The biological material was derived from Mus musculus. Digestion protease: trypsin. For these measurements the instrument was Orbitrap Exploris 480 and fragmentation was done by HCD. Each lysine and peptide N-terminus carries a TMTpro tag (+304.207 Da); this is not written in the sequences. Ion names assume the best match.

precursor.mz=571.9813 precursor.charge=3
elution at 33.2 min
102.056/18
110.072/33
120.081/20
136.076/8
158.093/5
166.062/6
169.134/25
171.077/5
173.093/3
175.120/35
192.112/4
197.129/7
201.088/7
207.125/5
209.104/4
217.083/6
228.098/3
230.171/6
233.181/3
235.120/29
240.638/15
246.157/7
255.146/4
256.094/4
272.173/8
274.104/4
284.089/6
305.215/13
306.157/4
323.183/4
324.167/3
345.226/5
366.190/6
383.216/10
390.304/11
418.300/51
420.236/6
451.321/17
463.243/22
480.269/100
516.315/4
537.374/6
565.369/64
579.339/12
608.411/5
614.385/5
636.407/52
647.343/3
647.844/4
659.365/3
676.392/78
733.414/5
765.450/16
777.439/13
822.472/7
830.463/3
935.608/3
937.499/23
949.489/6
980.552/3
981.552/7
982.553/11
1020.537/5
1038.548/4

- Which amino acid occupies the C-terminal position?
  Arginine, symbol R.

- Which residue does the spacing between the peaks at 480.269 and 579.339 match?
  The interval measures 99.070 and matches valine (V), residue mass 99.068.

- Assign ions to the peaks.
  175.120 -> y1 +R | 246.157 -> y2 +A | 383.216 -> y3 +H | 192.112 -> y3(2+) | 480.269 -> y4 +P | 240.638 -> y4(2+) | 579.339 -> y5 +V | 676.392 -> y6 +P | 777.439 -> y7 +T | 949.489 -> y9 +GD | 418.300 -> b1 +L | 565.369 -> b2 +F | 636.407 -> b3 +A | 765.450 -> b4 +E | 822.472 -> b5 +G | 937.499 -> b6 +D | 1038.548 -> b7 +T | 158.093 -> y1-NH3 | 366.190 -> y3-NH3 | 463.243 -> y4-NH3 | 659.365 -> y6-NH3 | 1020.537 -> b7-H2O | 390.304 -> a1 | 537.374 -> a2 | 608.411 -> a3 | 169.134 -> int. PV-CO | 173.093 -> int. AE-CO | 197.129 -> int. PV | 201.088 -> int. AE | 207.125 -> int. PH-CO | 209.104 -> int. HA | 217.083 -> int. DT | 235.120 -> int. PH | 256.094 -> int. GDT-H2O | 274.104 -> int. GDT | 306.157 -> int. PHA | 102.056 -> Imm-E | 110.072 -> Imm-H | 120.081 -> Imm-F | 305.215 -> intact tag

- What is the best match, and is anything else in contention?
  LFAEGDTPVPHAR [almost certain]

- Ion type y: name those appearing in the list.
  y1, y2, y3, y4, y5, y6, y7 and y9.

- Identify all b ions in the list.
  b1, b2, b3, b4, b5, b6 and b7.

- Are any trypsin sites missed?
  None.